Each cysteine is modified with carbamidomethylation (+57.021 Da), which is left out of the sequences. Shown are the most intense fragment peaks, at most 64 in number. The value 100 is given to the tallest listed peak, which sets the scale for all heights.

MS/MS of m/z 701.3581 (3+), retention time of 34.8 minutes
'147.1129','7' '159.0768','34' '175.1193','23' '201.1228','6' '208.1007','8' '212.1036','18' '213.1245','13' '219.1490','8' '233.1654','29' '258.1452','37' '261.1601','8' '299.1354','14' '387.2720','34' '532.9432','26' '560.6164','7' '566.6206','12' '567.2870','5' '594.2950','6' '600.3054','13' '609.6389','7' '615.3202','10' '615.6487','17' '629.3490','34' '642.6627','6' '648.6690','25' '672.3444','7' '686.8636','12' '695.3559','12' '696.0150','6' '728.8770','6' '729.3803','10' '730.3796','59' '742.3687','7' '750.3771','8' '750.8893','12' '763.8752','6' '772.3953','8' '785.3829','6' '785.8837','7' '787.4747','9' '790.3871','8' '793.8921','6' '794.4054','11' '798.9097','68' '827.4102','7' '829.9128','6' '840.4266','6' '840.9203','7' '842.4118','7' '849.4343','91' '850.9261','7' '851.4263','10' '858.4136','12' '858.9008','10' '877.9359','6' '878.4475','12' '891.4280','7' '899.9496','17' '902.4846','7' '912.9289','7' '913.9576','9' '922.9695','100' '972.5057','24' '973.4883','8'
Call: SAVFTHSDAQRDTALDVIR
Posterior probability: 99%
Alternative assignments: none found
Mods: none
Chemical formula: C89H144N28O31
Precursor error: -1.3 ppm
Bond coverage: 10 of 18
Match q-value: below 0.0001
Fragment ions:
'147.1129','7'[?] '159.0768','34'[b2] '175.1193','23'[y1] '201.1228','6'[?] '208.1007','8'[?] '212.1036','18'[?] '213.1245','13'[?] '219.1490','8'[?] '233.1654','29'[?] '258.1452','37'[b3] '261.1601','8'[?] '299.1354','14'[?] '387.2720','34'[y3] '532.9432','26'[?] '560.6164','7'[?] '566.6206','12'[?] '567.2870','5'[?] '594.2950','6'[?] '600.3054','13'[?] '609.6389','7'[?] '615.3202','10'[?] '615.6487','17'[y16 3+] '629.3490','34'[y11 2+] '642.6627','6'[?] '648.6690','25'[y17 3+] '672.3444','7'[?] '686.8636','12'[y12 2+] '695.3559','12'[precursor-H2O 3+] '696.0150','6'[?] '728.8770','6'[?] '729.3803','10'[?] '730.3796','59'[y13 2+] '742.3687','7'[?] '750.3771','8'[?] '750.8893','12'[?] '763.8752','6'[?] '772.3953','8'[?] '785.3829','6'[?] '785.8837','7'[?] '787.4747','9'[y7] '790.3871','8'[?] '793.8921','6'[?] '794.4054','11'[?] '798.9097','68'[y14 2+] '827.4102','7'[?] '829.9128','6'[?] '840.4266','6'[y15-H2O 2+] '840.9203','7'[y15-NH3 2+] '842.4118','7'[?] '849.4343','91'[y15 2+] '850.9261','7'[?] '851.4263','10'[?] '858.4136','12'[?] '858.9008','10'[?] '877.9359','6'[?] '878.4475','12'[?] '891.4280','7'[?] '899.9496','17'[?] '902.4846','7'[?] '912.9289','7'[?] '913.9576','9'[y16-H2O 2+] '922.9695','100'[y16 2+] '972.5057','24'[y17 2+] '973.4883','8'[?]

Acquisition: Origin (species): Burkholderia sp. H5.7(2011). Sample conditions: strain: SRS-46; genome: SAMN08567954; material: cells; treatment: uranyl nitrate; dose: 1000 µM uranium; time: 1 day; medium: 4 M medium with 0.04% yeast extract. The enzyme used for digestion was trypsin. Instrument for these spectra: Q Exactive.